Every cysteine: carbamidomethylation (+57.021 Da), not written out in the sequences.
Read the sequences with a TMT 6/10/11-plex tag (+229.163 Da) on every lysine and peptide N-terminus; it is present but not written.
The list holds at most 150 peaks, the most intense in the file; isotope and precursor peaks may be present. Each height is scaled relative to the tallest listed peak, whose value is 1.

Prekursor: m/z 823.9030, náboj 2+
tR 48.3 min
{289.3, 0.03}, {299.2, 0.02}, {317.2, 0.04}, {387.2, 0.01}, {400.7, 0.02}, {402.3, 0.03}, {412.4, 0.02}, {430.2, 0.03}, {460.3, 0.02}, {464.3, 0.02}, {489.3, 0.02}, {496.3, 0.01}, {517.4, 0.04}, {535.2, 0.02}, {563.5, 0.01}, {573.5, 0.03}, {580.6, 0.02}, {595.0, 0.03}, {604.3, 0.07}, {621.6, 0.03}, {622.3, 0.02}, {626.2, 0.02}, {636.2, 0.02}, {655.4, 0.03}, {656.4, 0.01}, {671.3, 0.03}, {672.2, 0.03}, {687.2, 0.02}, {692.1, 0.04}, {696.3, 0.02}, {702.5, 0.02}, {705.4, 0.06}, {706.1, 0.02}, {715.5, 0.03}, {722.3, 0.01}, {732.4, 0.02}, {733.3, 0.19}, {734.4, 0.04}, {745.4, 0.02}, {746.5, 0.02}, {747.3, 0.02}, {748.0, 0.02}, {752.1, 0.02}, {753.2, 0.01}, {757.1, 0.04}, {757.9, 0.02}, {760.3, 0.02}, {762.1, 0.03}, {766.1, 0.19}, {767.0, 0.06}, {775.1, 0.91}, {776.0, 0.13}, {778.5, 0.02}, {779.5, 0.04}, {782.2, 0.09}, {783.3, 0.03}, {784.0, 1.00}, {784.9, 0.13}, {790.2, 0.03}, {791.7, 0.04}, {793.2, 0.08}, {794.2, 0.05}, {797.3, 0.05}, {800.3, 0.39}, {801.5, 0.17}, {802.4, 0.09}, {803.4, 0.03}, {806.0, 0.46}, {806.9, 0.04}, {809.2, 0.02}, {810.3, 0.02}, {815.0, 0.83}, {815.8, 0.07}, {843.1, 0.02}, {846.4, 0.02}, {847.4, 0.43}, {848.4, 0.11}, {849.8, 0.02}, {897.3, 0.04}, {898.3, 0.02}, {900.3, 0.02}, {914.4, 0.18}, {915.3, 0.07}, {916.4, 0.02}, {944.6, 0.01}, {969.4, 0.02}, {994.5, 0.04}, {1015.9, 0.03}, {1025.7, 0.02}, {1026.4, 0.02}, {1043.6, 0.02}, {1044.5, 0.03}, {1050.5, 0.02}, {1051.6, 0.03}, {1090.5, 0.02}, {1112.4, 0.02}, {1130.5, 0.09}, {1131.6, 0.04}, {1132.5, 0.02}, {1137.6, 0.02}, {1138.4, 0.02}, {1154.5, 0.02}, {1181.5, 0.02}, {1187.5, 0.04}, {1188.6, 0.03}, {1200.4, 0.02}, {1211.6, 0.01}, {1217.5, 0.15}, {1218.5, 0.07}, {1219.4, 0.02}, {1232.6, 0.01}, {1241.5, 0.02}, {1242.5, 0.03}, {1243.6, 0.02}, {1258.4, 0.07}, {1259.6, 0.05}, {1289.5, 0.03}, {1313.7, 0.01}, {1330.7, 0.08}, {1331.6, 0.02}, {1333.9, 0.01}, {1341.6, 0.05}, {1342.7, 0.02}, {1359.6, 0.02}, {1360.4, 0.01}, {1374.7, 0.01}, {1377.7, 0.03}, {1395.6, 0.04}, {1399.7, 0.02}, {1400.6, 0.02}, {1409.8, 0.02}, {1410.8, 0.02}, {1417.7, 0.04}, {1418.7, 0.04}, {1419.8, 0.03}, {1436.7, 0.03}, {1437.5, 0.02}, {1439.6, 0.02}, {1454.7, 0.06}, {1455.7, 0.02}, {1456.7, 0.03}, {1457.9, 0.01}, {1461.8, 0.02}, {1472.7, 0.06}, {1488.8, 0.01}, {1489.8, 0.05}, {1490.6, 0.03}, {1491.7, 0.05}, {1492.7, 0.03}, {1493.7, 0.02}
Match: SLSSENPY[Phospho]ATIR
Confidence in the match: 99%
Mods: phosphorylation on Y8 | Calculated monoisotopic mass: 1645.7916 Da | Protein's organism: Homo sapiens | Observed mass: 1645.791 Da | Termini: one end was not made by the enzyme | Residues whose order the peaks leave open: P7-Y8, T10-I11
Assignments: 800.3: y(6); 914.4: y(7); 1130.5: y(9); 1217.5: y(10); 1330.7: y(11); 317.2: b(1); 430.2: b(2); 517.4: b(3); 604.3: b(4); 733.3: b(5); 847.4: b(6); 1187.5: b(8); 1258.4: b(9); 1472.7: b(11); 782.2: y(6)-H2O; 1112.4: y(9)-H2O; 1200.4: y(10)-NH3; 1341.6: b(10)-H2O; 1454.7: b(11)-H2O; 402.3: a(2); 705.4: a(5); 815.0: p-H2O++; 734.4: b(5) iso1; 848.4: b(6) iso1; 915.3: y(7) iso1; 1131.6: y(9) iso1; 1188.6: b(8) iso1; 1218.5: y(10) iso1; 1259.6: b(9) iso1; 1342.7: b(10)-H2O iso1

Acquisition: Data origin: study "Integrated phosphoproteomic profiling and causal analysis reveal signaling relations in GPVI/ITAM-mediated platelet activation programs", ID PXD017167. Species of origin: Homo sapiens. Sample conditions: material: washed platelets; clinical group: healthy; extract: phosphotyrosine immunoaffinity enriched peptides. Enzyme used for proteolysis: trypsin. Precursors were fragmented using CID; instrument: Orbitrap Fusion ETD. Fragment masses are of low resolution, good to about 0.5 m/z.